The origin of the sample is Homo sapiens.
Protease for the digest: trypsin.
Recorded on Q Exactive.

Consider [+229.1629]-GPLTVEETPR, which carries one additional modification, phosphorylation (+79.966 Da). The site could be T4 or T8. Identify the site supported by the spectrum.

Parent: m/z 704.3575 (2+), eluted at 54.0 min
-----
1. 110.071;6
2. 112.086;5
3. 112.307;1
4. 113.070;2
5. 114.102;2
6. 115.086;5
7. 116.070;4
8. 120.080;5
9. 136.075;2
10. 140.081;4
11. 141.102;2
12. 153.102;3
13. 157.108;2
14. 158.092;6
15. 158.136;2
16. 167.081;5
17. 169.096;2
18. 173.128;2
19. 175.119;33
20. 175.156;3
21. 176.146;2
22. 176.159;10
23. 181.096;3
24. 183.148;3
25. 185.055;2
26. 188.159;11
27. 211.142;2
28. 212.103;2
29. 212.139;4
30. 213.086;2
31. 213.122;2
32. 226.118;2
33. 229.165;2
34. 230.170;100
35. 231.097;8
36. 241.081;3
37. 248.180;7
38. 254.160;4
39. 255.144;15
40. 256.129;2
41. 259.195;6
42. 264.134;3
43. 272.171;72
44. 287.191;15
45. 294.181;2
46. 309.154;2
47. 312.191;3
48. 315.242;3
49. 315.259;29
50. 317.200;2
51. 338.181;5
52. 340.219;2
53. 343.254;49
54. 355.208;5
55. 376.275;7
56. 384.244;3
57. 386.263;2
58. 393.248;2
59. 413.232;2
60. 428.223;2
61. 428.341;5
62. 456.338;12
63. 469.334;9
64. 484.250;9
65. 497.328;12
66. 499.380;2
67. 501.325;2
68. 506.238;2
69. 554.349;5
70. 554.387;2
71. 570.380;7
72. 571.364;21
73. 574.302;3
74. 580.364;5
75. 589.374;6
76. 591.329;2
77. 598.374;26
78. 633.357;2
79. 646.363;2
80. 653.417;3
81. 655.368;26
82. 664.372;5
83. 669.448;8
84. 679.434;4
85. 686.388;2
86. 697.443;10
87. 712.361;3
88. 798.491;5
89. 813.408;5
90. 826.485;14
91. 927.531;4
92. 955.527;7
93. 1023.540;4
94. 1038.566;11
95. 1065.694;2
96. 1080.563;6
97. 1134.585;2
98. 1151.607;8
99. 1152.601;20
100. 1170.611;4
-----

Supporting ion data: b4 at 598.374, b5 at 697.443 and b6 at 826.485. Fit: T8, not T4. The site of modification is T8; the peptide is [+229.1629]-GPLTVEET[+79.9663]PR.

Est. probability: 99%
Interpreted peaks:
tag ion 230.17
y2 272.17
y1 175.12
b4 598.37
prec-H3PO4^2 655.37
b1 287.19
y2-NH3 255.14
b6 826.49
b3 497.33
b8-H3PO4 1038.57
b5 697.44
y4-H3PO4 484.25
a3 469.33
a5 669.45
a4 570.38
b7 955.53
y1-NH3 158.09
a1 259.20
a6 798.49
y7-H3PO4 813.41
R-NH3 immonium 112.09
y3-H3PO4 355.21
b4-H2O 580.36
b5-H2O 679.43
y2-H2O 254.16
a7 927.53
y9-H3PO4 1023.54
PLT internal 312.19
y6-H3PO4 712.36
b2 384.24
PLT-H2O internal 294.18
y1-H2O 157.11